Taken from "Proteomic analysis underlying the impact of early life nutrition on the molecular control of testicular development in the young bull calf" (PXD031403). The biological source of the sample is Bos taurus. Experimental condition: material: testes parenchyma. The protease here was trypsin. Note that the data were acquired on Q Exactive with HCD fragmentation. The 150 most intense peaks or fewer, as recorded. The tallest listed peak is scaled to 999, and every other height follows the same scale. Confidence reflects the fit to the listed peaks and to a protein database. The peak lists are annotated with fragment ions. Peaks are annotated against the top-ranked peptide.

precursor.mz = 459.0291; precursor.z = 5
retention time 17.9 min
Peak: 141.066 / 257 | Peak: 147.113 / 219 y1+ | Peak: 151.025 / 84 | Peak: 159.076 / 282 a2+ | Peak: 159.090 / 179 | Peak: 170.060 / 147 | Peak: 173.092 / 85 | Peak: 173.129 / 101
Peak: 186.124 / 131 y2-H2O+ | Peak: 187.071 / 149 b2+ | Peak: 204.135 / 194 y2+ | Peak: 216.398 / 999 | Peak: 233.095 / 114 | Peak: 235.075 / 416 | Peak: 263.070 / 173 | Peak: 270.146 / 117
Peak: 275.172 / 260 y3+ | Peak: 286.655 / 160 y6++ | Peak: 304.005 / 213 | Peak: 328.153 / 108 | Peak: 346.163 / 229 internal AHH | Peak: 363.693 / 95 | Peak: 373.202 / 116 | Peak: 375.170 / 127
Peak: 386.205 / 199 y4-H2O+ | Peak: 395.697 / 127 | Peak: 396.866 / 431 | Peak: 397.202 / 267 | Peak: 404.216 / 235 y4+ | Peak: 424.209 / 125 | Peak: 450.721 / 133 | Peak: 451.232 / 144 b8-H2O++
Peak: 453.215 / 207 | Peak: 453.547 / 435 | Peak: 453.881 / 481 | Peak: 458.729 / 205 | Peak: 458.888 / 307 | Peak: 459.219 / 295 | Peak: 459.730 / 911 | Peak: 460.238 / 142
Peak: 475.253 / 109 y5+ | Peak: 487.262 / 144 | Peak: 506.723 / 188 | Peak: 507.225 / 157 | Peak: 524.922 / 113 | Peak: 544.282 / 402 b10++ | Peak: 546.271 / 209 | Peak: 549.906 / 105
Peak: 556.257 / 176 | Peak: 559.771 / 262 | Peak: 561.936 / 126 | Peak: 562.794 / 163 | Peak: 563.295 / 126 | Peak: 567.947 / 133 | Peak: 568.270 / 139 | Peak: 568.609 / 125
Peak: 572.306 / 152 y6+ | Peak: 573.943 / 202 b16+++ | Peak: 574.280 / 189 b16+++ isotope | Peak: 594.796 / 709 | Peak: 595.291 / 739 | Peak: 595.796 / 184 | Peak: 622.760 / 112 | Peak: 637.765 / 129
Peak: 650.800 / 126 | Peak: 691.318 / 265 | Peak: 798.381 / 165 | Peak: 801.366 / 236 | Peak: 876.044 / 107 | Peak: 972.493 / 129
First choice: EGKHEPLQPAAHHSAEPAEAGK
Confidence: fairly high
Mods: none | Molecular formula: C98H151N31O33 | Monoisotopic mass: 2290.1091 Da | Backbone bonds with an ion: 8 of 21 | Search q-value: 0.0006 | From protein: Methyl-CpG-binding protein 2 (MECP2, A0AAA9TXS8) | Residues: 96-117 | Protein's organism: Bos taurus | Neutral mass: 2290.109 Da | Order not shown by the fragments: E1-G2, K3-A10, A11-E16